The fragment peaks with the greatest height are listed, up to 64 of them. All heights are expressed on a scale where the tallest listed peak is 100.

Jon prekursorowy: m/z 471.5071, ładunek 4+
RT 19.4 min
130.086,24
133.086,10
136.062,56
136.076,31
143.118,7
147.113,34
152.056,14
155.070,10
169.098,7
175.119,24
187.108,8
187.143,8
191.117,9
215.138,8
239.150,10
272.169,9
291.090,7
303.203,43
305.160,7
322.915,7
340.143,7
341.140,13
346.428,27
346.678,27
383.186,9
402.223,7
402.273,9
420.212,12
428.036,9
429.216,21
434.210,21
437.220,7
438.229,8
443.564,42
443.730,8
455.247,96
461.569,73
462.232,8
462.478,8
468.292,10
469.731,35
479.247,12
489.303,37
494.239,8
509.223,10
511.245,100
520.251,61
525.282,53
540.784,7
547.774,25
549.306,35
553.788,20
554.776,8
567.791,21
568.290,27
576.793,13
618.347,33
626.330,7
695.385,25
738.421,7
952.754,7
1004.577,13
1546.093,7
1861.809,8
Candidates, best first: {"TIRPM(ox)DHATILESVK(fo)K": "90%"}
Modified residues: oxidation on M5 and formylation on K15; Precursor mass error: +0.6 ppm; Intensity explained: 37%; Bonds covered: 11 of 15; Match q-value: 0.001; Organism: Caulobacter vibrioides; Order not shown by the fragments: T1-I2, R3-P4, M5-H7
Fragment assignments:
130.086,24 y1-NH3+
133.086,10 none
136.062,56 none
136.076,31 none
143.118,7 none
147.113,34 y1+
152.056,14 none
155.070,10 none
169.098,7 none
175.119,24 none
187.108,8 none
187.143,8 a2+
191.117,9 none
215.138,8 b2+
239.150,10 none
272.169,9 none
291.090,7 none
303.203,43 y2+
305.160,7 none
322.915,7 none
340.143,7 none
341.140,13 none
346.428,27 none
346.678,27 none
383.186,9 none
402.223,7 none
402.273,9 y3+
420.212,12 none
428.036,9 none
429.216,21 none
434.210,21 b7++
437.220,7 none
438.229,8 none
443.564,42 none
443.730,8 none
455.247,96 none
461.569,73 none
462.232,8 none
462.478,8 none
468.292,10 b4+
469.731,35 b8++
479.247,12 none
489.303,37 y4+
494.239,8 none
509.223,10 none
511.245,100 b9-H2O++
520.251,61 b9++
525.282,53 none
540.784,7 none
547.774,25 none
549.306,35 none
553.788,20 none
554.776,8 none
567.791,21 b10-H2O++
568.290,27 b10-NH3++
576.793,13 b10++
618.347,33 y5+
626.330,7 y11-NH3++
695.385,25 none
738.421,7 none
952.754,7 none
1004.577,13 none
1546.093,7 none
1861.809,8 none

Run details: The sample is from Caulobacter vibrioides NA1000. Conditions of this sample: strain: NA1000; material: cells; genotype: wild type; time: exponential phase; medium: PYE; extract: SCX fraction, IMAC phosphopeptide enrichment. For digestion, trypsin was used. Fragmentation by HCD; spectra measured on Q Exactive.